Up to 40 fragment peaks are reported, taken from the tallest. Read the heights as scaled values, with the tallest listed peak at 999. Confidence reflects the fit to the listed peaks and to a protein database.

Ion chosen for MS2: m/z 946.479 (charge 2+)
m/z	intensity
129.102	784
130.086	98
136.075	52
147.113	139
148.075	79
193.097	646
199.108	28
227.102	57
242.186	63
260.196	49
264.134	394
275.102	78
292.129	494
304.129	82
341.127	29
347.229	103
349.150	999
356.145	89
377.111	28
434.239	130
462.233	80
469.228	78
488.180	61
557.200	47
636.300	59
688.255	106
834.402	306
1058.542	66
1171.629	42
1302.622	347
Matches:
1. (cam)-YAGLKPEELPTC(cam)ESLK (0.75)
Precursor neutral mass: 1890.943 Da
Assigned peaks:
  147.113 y1
  260.196 y2
  347.229 y3
  636.300 y5
  834.402 y7
  1302.622 y11
  292.129 b2
  349.150 b3
  462.233 b4
  1058.542 b9
  129.102 y1-H2O
  130.086 y1-NH3
  242.186 y2-H2O
  193.097 a1
  264.134 a2
  434.239 a4
  199.108 internal PT
  227.102 internal PE
  356.145 internal PEE
  377.111 internal C(cam)ES
  469.228 internal PEEL
  488.180 internal PTC(cam)E
  136.075 imm(Y)

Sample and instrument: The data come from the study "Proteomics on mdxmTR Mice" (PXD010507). This sample is of Mus musculus origin. The enzyme used for digestion was trypsin. The measurements were made on Q Exactive.